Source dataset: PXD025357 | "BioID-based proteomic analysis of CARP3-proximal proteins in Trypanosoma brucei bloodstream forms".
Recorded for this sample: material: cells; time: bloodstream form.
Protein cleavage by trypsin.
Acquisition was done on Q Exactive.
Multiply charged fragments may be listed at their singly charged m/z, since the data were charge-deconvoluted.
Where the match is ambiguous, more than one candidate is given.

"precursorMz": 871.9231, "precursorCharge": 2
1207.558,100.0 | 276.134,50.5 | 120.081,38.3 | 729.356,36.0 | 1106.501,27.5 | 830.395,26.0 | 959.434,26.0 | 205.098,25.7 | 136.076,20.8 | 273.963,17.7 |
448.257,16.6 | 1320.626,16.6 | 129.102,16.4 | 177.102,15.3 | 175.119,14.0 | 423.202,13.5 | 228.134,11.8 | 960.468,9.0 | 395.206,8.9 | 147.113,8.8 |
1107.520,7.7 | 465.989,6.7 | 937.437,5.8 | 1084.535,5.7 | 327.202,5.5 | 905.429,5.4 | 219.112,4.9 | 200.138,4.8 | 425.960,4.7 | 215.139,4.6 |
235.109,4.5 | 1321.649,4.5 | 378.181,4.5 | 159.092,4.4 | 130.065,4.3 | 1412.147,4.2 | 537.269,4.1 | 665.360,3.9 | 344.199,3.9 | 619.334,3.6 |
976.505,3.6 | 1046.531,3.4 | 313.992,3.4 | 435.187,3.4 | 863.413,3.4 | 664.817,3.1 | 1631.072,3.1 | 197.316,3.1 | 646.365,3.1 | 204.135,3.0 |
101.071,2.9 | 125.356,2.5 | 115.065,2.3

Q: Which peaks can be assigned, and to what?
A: imm Q 101.071, imm F 120.081, y1 175.119, a2 177.102, b2 205.098, IT internal 215.139, FA internal 219.112, b3 276.134, a4 395.206, b4 423.202, b6-H2O 619.334, y6 729.356, y7 830.395, parent-NH3²⁺ 863.413, y8 959.434, y9 1106.501, y10 1207.558, y11 1320.626

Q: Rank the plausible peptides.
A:
* GFAFITFETPEQAER [confident]

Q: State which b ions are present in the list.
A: b2, b3 and b4.